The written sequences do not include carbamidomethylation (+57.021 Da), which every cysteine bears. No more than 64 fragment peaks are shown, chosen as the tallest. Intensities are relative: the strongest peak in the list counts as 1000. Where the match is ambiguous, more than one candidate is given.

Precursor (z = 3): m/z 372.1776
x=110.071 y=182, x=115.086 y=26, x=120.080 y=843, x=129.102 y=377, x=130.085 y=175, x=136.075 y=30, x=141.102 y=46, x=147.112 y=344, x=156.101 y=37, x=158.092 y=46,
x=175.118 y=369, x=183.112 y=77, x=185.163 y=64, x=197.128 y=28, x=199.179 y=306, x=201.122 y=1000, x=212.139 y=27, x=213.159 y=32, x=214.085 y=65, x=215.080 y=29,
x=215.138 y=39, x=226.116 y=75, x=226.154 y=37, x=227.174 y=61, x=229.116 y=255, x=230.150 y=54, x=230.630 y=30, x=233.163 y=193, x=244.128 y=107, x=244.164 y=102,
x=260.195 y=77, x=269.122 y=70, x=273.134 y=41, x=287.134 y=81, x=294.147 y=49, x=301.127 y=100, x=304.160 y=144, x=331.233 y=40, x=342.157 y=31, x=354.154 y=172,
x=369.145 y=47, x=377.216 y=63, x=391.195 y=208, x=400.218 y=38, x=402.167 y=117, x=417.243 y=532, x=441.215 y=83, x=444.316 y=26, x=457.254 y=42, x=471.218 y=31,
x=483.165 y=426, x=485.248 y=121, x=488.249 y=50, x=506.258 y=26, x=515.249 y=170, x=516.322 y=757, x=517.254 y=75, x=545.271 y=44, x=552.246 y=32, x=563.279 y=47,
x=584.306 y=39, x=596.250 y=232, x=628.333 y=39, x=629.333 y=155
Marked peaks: 147.112 is y1 +K | 294.147 is y2 +M[Oxidation] | 441.215 is y3 +F | 244.128 is b2 +DK | 391.195 is b3 +F | 488.249 is b4 +P | 545.271 is b5 +G | 129.102 is y1-H2O | 130.085 is y1-NH3 | 230.150 is y2-CH4SO | 377.216 is y3-CH4SO | 506.258 is y4-CH4SO | 552.246 is y4-H2O | 563.279 is y5-CH4SO | 354.154 is y6-NH3²⁺ | 226.116 is b2-H2O | 471.218 is b4-NH3 | 120.080 is F immonium
Putative peptide: DKFPGEFM[Oxidation]K (firm, 99%)
Monoisotopic mass: 1113.5165 Da
Mass error: -4.9 ppm
Share of listed intensity explained: 30%
Cleavages seen: 7 of 8
Precursor neutral mass: 1113.511 Da
Stretches of unproven order: D1-K2

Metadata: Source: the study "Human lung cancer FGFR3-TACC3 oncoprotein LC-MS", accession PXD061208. This sample is of Homo sapiens origin. Sample conditions: strain: A549; material: cell lysate immunoprecipitate; extract: anti-FLAG immunoprecipitation. The sample was digested using trypsin. Precursors were fragmented using HCD; instrument: Orbitrap Exploris 480.